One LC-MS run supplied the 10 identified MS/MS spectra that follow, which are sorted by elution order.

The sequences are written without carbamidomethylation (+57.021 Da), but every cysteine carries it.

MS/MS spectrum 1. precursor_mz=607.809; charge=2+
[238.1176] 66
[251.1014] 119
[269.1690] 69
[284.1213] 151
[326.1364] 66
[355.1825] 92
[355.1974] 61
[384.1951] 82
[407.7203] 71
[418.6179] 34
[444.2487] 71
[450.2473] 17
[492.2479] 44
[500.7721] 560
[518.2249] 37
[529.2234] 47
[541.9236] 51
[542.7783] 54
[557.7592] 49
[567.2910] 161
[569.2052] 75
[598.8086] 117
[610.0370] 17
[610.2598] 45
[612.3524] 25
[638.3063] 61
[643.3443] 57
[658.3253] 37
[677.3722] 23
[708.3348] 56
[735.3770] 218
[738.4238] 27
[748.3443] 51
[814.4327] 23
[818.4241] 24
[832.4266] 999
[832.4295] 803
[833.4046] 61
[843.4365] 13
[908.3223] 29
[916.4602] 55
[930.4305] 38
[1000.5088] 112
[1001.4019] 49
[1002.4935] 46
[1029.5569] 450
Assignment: DAPVPPAPEGHK - 90%
Modifications: none | Elemental formula: C54H83N15O17 | Bond coverage: 4 of 11 | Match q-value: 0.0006 | Neutral mass: 1213.603 Da
Peak annotations:
- 567.2910: y5
- 735.3770: y7
- 832.4295: y8
- 284.1213: b3
- 814.4327: y8-H2O
- 407.7203: y8-H2O^2+
- 598.8086: p-H2O^2+
- 492.2479: internal PPAPE

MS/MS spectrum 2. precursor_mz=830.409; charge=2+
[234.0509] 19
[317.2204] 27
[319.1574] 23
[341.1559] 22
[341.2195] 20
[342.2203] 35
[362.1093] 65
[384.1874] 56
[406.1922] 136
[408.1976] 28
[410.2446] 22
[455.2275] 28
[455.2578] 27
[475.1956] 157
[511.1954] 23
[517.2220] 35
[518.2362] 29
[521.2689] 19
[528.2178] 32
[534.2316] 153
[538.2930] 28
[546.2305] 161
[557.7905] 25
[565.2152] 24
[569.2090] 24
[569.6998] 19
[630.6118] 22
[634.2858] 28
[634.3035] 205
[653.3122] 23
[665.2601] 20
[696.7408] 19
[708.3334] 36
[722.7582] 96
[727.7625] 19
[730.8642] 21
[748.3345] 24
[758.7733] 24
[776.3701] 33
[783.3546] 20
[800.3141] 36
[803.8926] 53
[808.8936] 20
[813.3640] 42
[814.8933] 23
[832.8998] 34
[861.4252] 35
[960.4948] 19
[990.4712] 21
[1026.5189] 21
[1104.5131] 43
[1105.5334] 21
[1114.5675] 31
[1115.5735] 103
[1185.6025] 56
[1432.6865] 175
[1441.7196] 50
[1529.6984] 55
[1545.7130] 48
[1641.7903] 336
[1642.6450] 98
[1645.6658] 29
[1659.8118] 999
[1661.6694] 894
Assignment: SNCIAPGAIDNTEGLK - 90%
Modifications: only the fixed ones | Elemental formula: C68H114N20O26S | Bond coverage: 6 of 15 | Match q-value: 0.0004 | Neutral mass: 1658.803 Da
Peak annotations:
- 317.2204: y3
- 776.3701: y7
- 960.4948: y9
- 1114.5675: y11
- 557.7905: y11^2+
- 1185.6025: y12
- 362.1093: b3
- 475.1956: b4
- 546.2305: b5
- 528.2178: b5-H2O
- 518.2362: a5

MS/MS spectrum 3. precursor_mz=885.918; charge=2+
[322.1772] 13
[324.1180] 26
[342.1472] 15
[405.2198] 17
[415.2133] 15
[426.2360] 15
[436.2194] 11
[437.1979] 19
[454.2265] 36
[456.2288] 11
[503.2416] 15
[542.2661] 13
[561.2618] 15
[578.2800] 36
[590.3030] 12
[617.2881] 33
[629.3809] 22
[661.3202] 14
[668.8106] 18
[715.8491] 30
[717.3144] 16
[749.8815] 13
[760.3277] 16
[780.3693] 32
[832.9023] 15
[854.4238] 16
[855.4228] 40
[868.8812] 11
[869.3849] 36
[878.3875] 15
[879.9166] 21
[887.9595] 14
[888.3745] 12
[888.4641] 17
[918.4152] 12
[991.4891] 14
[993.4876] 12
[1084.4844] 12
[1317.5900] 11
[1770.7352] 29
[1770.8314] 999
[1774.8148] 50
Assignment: NPELYYHYIQESSK - 99%
Modifications: none | Elemental formula: C81H115N19O26 | Bond coverage: 7 of 13 | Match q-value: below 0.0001 | Neutral mass: 1769.821 Da
Peak annotations:
- 578.2800: y5
- 854.4238: y7
- 991.4891: y8
- 1317.5900: y10
- 715.8491: y11^2+
- 454.2265: b4
- 617.2881: b5
- 780.3693: b6
- 661.3202: b10^2+
- 561.2618: y5-NH3
- 324.1180: b3-NH3
- 436.2194: b4-H2O
- 437.1979: b4-NH3
- 717.3144: b11-NH3^2+
- 426.2360: a4
- 1770.8314: p

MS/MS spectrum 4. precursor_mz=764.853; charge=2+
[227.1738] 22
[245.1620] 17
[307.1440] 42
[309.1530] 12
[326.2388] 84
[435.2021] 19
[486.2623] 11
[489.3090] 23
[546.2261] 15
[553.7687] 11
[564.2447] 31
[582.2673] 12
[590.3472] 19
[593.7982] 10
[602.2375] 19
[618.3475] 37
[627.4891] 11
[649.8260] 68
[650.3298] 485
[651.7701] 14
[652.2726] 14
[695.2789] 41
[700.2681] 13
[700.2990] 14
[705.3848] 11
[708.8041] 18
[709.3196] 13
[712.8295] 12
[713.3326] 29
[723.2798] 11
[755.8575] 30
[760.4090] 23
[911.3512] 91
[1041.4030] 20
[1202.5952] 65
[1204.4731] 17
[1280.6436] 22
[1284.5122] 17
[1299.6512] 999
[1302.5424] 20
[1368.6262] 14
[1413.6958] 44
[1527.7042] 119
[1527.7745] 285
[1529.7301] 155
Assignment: ILVYESEMEQCK - 99%
Modifications: only the fixed ones | Elemental formula: C65H105N15O23S2 | Bond coverage: 9 of 11 | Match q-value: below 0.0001 | Neutral mass: 1527.691 Da
Peak annotations:
- 307.1440: y2
- 435.2021: y3
- 564.2447: y4
- 695.2789: y5
- 911.3512: y7
- 602.2375: y9^2+
- 1302.5424: y10
- 651.7701: y10^2+
- 227.1738: b2
- 326.2388: b3
- 489.3090: b4
- 618.3475: b5
- 705.3848: b6
- 546.2261: y4-H2O
- 1284.5122: y10-H2O
- 755.8575: p-H2O^2+
- 652.2726: y10^2+ M+1

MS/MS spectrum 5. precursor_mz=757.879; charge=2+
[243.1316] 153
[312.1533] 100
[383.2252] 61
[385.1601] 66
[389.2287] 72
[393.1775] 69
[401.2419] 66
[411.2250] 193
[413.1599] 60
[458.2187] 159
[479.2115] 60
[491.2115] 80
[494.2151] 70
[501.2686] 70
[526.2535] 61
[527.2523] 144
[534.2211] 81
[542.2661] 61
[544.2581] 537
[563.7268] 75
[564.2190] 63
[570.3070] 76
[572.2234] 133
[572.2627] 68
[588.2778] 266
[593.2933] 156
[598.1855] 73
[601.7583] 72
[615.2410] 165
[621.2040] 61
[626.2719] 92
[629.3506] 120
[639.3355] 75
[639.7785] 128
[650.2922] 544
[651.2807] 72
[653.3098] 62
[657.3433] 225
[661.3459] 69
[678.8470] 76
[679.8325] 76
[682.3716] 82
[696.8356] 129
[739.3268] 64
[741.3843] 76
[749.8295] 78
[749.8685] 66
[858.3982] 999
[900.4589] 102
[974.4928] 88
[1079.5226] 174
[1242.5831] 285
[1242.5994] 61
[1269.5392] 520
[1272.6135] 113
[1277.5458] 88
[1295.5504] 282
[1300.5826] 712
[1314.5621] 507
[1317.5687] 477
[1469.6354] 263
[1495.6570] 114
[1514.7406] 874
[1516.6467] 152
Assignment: IESVDIPCDEIPK - 90%
Modifications: only the fixed ones | Elemental formula: C65H107N15O24S | Bond coverage: 4 of 12 | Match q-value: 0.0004 | Neutral mass: 1513.743 Da
Peak annotations:
- 858.3982: y7
- 593.2933: y10^2+
- 1272.6135: y11
- 243.1316: b2
- 544.2581: b5
- 657.3433: b6
- 312.1533: b3-H2O
- 411.2250: b4-H2O
- 526.2535: b5-H2O
- 639.3355: b6-H2O
- 629.3506: a6
- 1514.7406: p
- 615.2410: internal PCDEI

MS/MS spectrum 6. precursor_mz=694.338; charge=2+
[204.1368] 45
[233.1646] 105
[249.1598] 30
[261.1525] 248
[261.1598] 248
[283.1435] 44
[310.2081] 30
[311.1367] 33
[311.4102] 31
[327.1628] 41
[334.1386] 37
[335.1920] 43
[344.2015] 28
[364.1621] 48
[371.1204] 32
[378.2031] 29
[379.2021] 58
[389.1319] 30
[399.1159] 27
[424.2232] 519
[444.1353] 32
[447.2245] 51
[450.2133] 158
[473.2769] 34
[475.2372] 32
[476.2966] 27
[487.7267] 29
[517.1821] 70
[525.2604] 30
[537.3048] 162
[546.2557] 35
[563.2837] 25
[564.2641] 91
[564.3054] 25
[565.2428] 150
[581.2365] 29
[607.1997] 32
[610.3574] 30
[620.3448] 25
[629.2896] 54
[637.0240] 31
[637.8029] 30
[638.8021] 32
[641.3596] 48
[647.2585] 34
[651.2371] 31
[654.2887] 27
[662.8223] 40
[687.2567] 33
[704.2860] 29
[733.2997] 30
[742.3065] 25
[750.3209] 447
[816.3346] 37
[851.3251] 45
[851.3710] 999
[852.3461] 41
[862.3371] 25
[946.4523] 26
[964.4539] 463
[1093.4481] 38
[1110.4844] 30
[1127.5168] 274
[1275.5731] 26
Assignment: LFYITNADDSTK - 99%
Modifications: none | Elemental formula: C62H94N14O22 | Bond coverage: 8 of 11 | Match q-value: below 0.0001 | Neutral mass: 1386.661 Da
Peak annotations:
- 335.1920: y3
- 450.2133: y4
- 565.2428: y5
- 750.3209: y7
- 851.3710: y8
- 964.4539: y9
- 1127.5168: y10
- 564.2641: y10^2+
- 637.8029: y11^2+
- 261.1598: b2
- 424.2232: b3
- 537.3048: b4
- 733.2997: y7-NH3
- 946.4523: y9-H2O
- 1110.4844: y10-NH3
- 629.2896: y11-NH3^2+
- 620.3448: b5-H2O
- 233.1646: a2
- 283.1435: internal FY-CO
- 311.1367: internal FY
- 378.2031: internal YIT
- 389.1319: internal ADDS

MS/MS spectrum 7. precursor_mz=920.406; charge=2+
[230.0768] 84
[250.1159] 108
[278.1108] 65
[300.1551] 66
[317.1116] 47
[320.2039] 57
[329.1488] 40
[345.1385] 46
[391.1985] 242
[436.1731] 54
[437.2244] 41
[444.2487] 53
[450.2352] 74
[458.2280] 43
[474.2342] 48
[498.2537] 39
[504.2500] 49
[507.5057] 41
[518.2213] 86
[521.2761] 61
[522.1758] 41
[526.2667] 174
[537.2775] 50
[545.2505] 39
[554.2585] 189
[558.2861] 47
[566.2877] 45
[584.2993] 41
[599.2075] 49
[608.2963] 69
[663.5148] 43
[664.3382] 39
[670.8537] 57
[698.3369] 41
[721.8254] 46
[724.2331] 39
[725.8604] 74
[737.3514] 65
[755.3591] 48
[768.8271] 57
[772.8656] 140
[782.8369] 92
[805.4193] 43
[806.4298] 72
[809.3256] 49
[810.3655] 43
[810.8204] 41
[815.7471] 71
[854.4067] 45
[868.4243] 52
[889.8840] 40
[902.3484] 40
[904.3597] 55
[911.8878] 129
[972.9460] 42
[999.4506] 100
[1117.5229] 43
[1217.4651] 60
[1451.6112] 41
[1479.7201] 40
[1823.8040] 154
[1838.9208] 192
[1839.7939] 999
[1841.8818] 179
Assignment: YLNYTGEEDFSAMATK - 90%
Modifications: none | Elemental formula: C81H118N18O29S | Bond coverage: 6 of 15 | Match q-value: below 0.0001 | Neutral mass: 1838.797 Da
Peak annotations:
- 450.2352: y4
- 521.2761: y5
- 608.2963: y6
- 999.4506: y9
- 391.1985: b3
- 554.2585: b4
- 504.2500: y5-NH3
- 737.3514: y7-H2O
- 526.2667: a4
- 911.8878: p-NH3^2+

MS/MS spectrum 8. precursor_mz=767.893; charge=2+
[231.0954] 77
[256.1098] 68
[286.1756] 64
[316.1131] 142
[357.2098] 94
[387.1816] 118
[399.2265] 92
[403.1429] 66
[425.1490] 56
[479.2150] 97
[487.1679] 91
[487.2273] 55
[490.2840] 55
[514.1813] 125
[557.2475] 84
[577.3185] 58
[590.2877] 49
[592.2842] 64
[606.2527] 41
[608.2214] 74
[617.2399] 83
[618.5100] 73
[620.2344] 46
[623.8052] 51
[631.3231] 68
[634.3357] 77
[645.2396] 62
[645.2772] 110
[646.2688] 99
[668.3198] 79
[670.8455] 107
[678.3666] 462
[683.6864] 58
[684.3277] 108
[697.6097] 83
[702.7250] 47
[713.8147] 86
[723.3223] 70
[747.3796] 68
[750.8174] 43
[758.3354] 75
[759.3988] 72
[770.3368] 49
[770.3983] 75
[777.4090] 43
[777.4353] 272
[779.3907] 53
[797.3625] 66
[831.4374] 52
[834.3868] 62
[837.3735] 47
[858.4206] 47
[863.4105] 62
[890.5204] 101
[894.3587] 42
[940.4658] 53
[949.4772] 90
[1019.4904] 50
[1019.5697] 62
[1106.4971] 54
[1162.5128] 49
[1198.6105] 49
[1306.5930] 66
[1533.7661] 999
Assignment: ISDAEELVTSTELK - 99%
Modifications: none | Elemental formula: C65H111N15O27 | Bond coverage: 7 of 13 | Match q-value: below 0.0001 | Neutral mass: 1533.771 Da
Peak annotations:
- 490.2840: y4
- 577.3185: y5
- 678.3666: y6
- 777.4353: y7
- 890.5204: y8
- 1019.5697: y9
- 387.1816: b4
- 645.2772: b6
- 940.4658: b9-H2O
- 316.1131: internal DAE
- 403.1429: internal SDAE

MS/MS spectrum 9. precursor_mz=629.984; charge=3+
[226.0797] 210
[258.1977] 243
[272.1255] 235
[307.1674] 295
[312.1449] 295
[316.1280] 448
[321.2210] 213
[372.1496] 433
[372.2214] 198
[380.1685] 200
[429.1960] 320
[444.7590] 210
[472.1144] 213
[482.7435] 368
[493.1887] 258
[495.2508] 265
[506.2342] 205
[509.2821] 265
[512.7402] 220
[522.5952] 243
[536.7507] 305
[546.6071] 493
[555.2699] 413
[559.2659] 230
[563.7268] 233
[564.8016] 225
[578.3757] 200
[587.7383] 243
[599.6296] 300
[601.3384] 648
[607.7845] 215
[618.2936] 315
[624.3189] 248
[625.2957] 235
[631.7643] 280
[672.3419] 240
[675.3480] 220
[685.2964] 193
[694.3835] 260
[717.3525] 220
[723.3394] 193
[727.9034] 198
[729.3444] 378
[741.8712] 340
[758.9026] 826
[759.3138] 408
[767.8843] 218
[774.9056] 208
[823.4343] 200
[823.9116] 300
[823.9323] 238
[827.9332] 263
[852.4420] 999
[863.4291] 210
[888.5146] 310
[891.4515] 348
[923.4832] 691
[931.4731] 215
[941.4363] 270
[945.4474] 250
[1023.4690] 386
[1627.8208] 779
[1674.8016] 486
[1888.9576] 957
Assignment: NEQEWAIEGISIENKK - 90%
Modifications: none | Elemental formula: C82H130N22O29 | Bond coverage: 5 of 15 | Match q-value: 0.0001 | Neutral mass: 1886.930 Da
Peak annotations:
- 888.5146: y8
- 444.7590: y8^2+
- 509.2821: y9^2+
- 601.3384: y11^2+
- 694.3835: y12^2+
- 758.9026: y13^2+
- 372.1496: b3
- 372.2214: y3-NH3
- 1627.8208: y14-NH3
- 226.0797: b2-H2O
- 624.3189: p-NH3^3+

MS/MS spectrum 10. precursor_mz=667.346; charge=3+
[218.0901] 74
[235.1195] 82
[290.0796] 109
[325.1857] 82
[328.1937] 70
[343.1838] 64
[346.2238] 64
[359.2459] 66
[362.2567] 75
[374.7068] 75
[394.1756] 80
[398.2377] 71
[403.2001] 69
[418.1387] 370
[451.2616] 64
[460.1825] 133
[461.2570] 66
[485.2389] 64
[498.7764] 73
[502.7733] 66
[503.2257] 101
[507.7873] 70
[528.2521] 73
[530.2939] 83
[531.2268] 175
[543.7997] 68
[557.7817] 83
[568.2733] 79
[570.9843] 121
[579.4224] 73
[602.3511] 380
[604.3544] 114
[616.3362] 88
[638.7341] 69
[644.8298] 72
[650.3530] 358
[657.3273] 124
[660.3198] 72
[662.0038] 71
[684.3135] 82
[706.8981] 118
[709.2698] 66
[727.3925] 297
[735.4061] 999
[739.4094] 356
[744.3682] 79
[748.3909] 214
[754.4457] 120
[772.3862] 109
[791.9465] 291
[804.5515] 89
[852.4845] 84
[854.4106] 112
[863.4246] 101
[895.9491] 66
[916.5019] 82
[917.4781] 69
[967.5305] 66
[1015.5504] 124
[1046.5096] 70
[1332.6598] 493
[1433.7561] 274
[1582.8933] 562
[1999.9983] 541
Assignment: CEQLGIGLYNLHPGSTLK - 90%
Modifications: only the fixed ones | Elemental formula: C88H142N24O27S | Bond coverage: 8 of 17 | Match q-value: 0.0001 | Neutral mass: 1999.016 Da
Peak annotations:
- 602.3511: y6
- 739.4094: y7
- 852.4845: y8
- 650.3530: y12^2+
- 706.8981: y13^2+
- 735.4061: y14^2+
- 1582.8933: y15
- 791.9465: y15^2+
- 290.0796: b2
- 418.1387: b3
- 531.2268: b4
- 854.4106: b8-NH3
- 503.2257: a4
- 235.1195: internal HP
- 528.2521: internal YNLH

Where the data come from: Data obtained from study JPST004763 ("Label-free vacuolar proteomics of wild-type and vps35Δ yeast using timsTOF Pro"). Sample source (organism): Saccharomyces cerevisiae. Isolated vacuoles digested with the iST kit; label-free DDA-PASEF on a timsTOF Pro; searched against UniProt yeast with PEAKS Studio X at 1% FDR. Sample conditions: strain: BY4741; material: isolated vacuoles; genotype: vps35 deletion; time: stationary phase. Enzyme used for proteolysis: trypsin. Instrument for these spectra: timsTOF Pro.